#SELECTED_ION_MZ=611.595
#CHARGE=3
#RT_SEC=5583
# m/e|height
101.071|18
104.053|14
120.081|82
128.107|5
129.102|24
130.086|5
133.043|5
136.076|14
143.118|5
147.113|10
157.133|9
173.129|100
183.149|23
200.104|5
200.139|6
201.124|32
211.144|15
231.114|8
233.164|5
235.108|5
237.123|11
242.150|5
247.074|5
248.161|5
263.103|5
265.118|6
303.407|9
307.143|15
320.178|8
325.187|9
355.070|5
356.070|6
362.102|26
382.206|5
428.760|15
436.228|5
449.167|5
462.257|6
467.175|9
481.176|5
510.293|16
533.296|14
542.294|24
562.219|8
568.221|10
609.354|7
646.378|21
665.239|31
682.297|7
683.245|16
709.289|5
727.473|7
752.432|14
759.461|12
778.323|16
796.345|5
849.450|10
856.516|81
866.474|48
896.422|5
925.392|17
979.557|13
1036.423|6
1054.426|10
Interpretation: unidentified

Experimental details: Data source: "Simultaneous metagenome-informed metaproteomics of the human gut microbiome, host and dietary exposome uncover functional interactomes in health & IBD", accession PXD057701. The study covers Homo sapiens and Mus musculus. Proteolysis was carried out with trypsin. Note that fragmentation was by HCD.